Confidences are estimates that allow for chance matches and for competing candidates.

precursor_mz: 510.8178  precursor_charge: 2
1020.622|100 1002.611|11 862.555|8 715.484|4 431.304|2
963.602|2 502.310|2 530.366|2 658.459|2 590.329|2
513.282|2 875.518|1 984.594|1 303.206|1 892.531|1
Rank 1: GTFGKVKVGK, high, 99%
Modified residues: none; Theoretical neutral mass: 1019.6128 Da; Matched intensity: 89%; Backbone bonds with an ion: 7 of 9; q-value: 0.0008; Protein's organism: Homo sapiens; Observed mass: 1019.621 Da; Order not fixed by the main ion series: V8-K10
Identified fragments:
y3: 303.21
y4: 431.30
p-17^2: 502.31
y5: 530.37
b6: 590.33
y6: 658.46
y7: 715.48
y8: 862.56
y9: 963.60
p: 1020.62

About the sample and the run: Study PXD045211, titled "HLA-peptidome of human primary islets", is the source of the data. Species of origin: Homo sapiens. The study asks how interferon-alpha changes the HLA class I peptide repertoire presented by pancreatic beta cells, relevant to type 1 diabetes. This dataset holds the validation arm: HLA-I-bound peptides eluted from untreated primary human islet preparations from two non-diabetic donors, each injected twice. Conditions of this sample: material: pancreatic islets; clinical group: non-diabetic donor; treatment: none (untreated); extract: HLA class I-bound peptides (W6/32 immunoprecipitation). These peptides were analyzed without prior protease digestion. Acquisition was done on timsTOF SCP.